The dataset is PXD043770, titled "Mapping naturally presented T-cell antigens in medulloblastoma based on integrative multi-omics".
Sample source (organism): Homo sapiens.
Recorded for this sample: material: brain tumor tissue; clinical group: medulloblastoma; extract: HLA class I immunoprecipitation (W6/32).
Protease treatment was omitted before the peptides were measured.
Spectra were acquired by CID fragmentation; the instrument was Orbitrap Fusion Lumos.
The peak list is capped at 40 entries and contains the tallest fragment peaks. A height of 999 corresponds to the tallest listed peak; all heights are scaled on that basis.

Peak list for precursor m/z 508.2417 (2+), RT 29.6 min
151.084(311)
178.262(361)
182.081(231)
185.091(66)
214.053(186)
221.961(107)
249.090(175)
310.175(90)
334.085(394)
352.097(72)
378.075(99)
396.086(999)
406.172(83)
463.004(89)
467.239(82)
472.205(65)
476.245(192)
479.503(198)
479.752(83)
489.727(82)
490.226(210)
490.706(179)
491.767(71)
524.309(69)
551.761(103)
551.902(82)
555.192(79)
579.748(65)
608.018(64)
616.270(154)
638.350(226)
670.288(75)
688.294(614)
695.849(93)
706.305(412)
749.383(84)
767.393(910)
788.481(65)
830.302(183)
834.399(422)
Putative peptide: TM[Oxidation]EGGTLKY
Confidence: 0.99
Alternatives: n/a
Molecular formula: C43H70N10O16S
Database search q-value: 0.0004
Protein match: 1-phosphatidylinositol 4,5-bisphosphate phosphodiesterase gamma-2 (PLCG2, P16885)
Residues: 591-599
Species: Homo sapiens
Observed mass: 1014.469 Da
Interpreted peaks: 182.081 (y1), 310.175 (y2), 524.309 (y4), 638.350 (y6), 767.393 (y7), 249.090 (b2), 706.305 (b7), 834.399 (b8), 749.383 (y7-H2O), 185.091 (b2-CH4SO), 688.294 (b7-H2O), 476.245 (precursor-CH4SO^2)